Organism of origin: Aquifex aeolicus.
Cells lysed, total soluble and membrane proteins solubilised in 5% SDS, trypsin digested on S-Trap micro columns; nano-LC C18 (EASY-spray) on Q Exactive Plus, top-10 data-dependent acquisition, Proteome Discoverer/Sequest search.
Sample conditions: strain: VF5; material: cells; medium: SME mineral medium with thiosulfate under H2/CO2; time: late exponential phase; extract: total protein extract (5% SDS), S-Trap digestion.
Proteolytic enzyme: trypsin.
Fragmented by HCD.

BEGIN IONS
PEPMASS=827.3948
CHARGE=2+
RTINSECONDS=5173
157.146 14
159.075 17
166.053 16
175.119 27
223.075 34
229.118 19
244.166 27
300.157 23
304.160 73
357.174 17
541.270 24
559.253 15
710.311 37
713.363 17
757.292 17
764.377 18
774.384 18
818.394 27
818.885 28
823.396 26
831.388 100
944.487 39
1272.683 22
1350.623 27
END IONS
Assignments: 175.119 y1 +R | 304.160 y2 +E | 774.384 y7 | 831.388 y8 +G | 944.487 y9 +L | 541.270 y10^2 +H | 229.118 b2 +[Formyl]-VT | 300.157 b3 +A | 357.174 b4 +G | 710.311 b7 +DTH | 823.396 b8 +L | 1350.623 b14 | 818.394 precursor-H2O^2 | 818.885 precursor-NH3^2
Plausible peptides: {"[Formyl]-VTAGDTHLGGANIDER": "90%"}
PTMs: formylation on the N-terminus; Formula: C67H108N22O27; Mass error: -0.2 ppm; Intensity explained: 71%; Cleavages seen: 9 of 15; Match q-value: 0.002; From protein: Chaperone protein DnaK (dnaK, O67118); Protein positions: 219-234; Residues the ladder does not order: V1-T2, D5-T6, G10-D14